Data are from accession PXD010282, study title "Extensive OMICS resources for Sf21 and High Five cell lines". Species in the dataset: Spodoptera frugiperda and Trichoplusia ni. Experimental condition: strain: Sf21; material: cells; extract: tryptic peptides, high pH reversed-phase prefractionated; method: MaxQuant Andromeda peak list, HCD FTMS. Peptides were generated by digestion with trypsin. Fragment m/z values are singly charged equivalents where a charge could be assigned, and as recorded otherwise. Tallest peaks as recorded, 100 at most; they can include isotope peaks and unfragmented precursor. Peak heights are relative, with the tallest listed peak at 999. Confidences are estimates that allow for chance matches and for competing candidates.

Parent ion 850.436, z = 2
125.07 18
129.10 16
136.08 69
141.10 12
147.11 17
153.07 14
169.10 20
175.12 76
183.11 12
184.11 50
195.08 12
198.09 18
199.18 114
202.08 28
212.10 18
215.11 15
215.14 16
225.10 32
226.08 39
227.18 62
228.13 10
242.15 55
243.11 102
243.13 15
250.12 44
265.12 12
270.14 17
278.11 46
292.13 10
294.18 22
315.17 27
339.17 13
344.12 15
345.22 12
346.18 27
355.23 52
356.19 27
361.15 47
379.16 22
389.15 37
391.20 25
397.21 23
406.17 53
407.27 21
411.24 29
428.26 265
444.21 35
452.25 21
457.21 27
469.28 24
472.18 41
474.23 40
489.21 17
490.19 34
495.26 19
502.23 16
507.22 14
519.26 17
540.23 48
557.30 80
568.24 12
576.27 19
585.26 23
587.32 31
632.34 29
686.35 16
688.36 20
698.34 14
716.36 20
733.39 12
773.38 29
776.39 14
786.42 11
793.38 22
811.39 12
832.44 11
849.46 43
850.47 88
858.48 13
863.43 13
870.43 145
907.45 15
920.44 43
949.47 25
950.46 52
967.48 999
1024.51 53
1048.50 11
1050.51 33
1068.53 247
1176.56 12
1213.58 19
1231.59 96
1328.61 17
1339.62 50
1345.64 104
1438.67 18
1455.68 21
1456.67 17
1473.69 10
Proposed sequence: LLQNYTPPSEEPGVR
How sure: 99%
Modifications: none | Formula: C75H118N20O25 | Bonds covered: 11 of 14 | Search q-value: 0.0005 | Order not shown by the fragments: P12-V14
Peaks accounted for:
m/z 136.08: immonium Y
m/z 175.12: y1+
m/z 199.18: a2+
m/z 215.11: QN-CO internal
m/z 227.18: b2+
m/z 242.15: LQ internal
m/z 243.11: QN internal
m/z 250.12: NY-CO internal
m/z 265.12: YT internal
m/z 278.11: NY internal
m/z 355.23: b3+
m/z 356.19: LQN internal
m/z 361.15: NYT-H2O internal
m/z 379.16: NYT internal
m/z 406.17: QNY internal
m/z 411.24: y4-NH3+
m/z 428.26: y4+
m/z 452.25: b4-NH3+
m/z 469.28: b4+
m/z 507.22: QNYT internal
m/z 519.26: LQNY internal
m/z 540.23: PPSEE internal
m/z 557.30: y5+
m/z 632.34: b5+
m/z 686.35: y6+
m/z 716.36: b6-NH3+
m/z 733.39: b6+
m/z 773.38: y7+
m/z 870.43: y8+
m/z 949.47: y9-H2O+
m/z 950.46: y9-NH3+
m/z 967.48: y9+
m/z 1050.51: y10-H2O+
m/z 1068.53: y10+
m/z 1213.58: y11-H2O+
m/z 1231.59: y11+
m/z 1328.61: y12-NH3+
m/z 1345.64: y12+
m/z 1455.68: y13-H2O+
m/z 1473.69: y13+